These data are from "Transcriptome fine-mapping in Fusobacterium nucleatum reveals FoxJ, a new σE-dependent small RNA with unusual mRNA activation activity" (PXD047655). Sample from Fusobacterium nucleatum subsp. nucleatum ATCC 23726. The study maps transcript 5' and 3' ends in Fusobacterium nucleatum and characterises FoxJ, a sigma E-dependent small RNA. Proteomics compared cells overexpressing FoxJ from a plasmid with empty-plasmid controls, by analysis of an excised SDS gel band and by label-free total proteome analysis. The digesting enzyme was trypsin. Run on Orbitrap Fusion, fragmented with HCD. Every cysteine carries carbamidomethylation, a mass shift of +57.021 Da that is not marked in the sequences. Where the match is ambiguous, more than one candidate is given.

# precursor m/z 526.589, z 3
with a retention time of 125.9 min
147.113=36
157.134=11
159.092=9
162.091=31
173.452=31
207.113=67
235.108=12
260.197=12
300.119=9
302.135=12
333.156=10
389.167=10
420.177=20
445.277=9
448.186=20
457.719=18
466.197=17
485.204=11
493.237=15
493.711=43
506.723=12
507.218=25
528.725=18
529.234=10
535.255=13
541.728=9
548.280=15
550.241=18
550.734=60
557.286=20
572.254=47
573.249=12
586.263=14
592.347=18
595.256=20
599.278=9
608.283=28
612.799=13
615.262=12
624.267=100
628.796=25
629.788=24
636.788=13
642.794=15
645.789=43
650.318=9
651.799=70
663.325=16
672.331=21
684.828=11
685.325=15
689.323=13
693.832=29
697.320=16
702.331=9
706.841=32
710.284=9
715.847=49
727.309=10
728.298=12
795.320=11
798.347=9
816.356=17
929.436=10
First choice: FSTEALLADFNALK plus a calcium ion in place of two protons (+37.947 Da), site not determined
Match probability: 0.90
From protein: Outer membrane protein, OMP85 family (HMPREF0397_1768, D5REY3)
Protein's organism: Fusobacterium nucleatum
Neutral mass: 1576.745 Da
Peak labels:
147.113=36 y1
157.134=11 none
159.092=9 none
162.091=31 none
173.452=31 none
207.113=67 a2
235.108=12 b2
260.197=12 y2
300.119=9 none
302.135=12 int TEA
333.156=10 int FNA
389.167=10 int STEA
420.177=20 none
445.277=9 y4
448.186=20 none
457.719=18 none
466.197=17 none
485.204=11 none
493.237=15 none
493.711=43 none
506.723=12 none
507.218=25 none
528.725=18 none
529.234=10 none
535.255=13 none
541.728=9 none
548.280=15 y10-H2O++
550.241=18 none
550.734=60 none
557.286=20 y10++
572.254=47 none
573.249=12 none
586.263=14 none
592.347=18 y5
595.256=20 none
599.278=9 none
608.283=28 none
612.799=13 y11-H2O++
615.262=12 none
624.267=100 none
628.796=25 none
629.788=24 none
636.788=13 none
642.794=15 none
645.789=43 none
650.318=9 none
651.799=70 none
663.325=16 y12-H2O++
672.331=21 y12++
684.828=11 none
685.325=15 none
689.323=13 none
693.832=29 none
697.320=16 none
702.331=9 none
706.841=32 y13-H2O++
710.284=9 none
715.847=49 y13++
727.309=10 y6-H2O
728.298=12 y6-NH3
795.320=11 none
798.347=9 y7-H2O
816.356=17 y7
929.436=10 y8